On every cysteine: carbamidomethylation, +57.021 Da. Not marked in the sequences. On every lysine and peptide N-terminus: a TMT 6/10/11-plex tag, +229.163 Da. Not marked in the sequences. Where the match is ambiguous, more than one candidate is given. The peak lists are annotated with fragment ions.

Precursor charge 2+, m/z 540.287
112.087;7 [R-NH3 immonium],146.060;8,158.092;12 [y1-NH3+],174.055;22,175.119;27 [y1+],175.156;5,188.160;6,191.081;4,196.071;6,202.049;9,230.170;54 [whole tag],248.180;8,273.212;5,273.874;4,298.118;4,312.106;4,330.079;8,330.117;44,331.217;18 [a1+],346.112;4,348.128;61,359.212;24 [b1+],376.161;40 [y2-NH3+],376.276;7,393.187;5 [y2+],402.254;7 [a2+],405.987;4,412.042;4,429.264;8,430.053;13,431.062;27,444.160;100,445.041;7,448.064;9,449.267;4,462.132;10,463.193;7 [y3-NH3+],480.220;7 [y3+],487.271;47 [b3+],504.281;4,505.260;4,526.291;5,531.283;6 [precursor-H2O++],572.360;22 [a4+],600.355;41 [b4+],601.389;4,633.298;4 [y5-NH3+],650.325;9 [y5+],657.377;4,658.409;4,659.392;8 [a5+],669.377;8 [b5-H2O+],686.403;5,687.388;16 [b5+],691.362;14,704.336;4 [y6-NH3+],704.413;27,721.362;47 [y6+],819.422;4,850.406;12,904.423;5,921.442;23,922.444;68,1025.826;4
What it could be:
#1 EAGLSW(diox)R (90%)
Modifications: dioxidation on W6
Calculated mass: 1078.5610 Da
Explained intensity: 42%
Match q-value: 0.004
Protein: Eukaryotic translation initiation factor 4 gamma 1 (Eif4g1, Q6NZJ6)
Residues: 1398-1404
Species: Mus musculus
Neutral mass: 1078.559 Da
Order taken from the database: none

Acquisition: This sample is of Mus musculus origin. Conditions of this sample: strain: C57BL/6J; genotype: wild type. Proteins were digested with trypsin. Instrument used: Orbitrap Fusion Lumos.